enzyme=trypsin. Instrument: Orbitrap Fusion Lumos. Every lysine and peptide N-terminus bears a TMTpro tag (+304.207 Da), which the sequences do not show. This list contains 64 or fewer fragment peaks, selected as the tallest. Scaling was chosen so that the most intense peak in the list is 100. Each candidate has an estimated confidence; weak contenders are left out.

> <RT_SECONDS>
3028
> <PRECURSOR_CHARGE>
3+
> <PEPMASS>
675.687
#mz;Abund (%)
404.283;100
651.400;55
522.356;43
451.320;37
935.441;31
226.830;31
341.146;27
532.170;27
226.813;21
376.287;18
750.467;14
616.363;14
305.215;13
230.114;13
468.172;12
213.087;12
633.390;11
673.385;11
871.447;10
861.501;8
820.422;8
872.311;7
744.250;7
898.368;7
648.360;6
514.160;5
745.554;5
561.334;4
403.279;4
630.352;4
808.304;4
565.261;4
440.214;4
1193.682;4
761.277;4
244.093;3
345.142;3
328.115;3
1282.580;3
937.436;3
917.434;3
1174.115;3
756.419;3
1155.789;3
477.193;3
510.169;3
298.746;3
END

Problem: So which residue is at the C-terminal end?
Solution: The residue is lysine (K).

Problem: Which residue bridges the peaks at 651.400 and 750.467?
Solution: Taking the difference yields 99.067, in agreement with valine (V), residue mass 99.068.

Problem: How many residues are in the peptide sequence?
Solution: 13 residues long.

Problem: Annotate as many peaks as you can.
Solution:
y1 +K 451.320
y2 +A 522.356
y3 +E 651.400
y4 +V 750.467
b1 +V 404.283
b3 +PN[+0.9840] 616.363
b4 +G 673.385
b5 +M[+15.9949] 820.422
b6 +D 935.441
y3-H2O 633.390
y5-NH3 861.501
b5-CH4SO 756.419
b6-CH4SO 871.447
b6-H2O 917.434
a1 376.287
PN[+0.9840] internal 213.087
DQ internal 244.093
DPD internal 328.115
PDQ internal 341.146
PDQV internal 440.214
PN[+0.9840]GM[+15.9949]D internal 532.170
tag ion 305.215

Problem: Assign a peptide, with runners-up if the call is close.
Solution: VPN[+0.9840]GM[+15.9949]DPDQVEAK - firm, 98%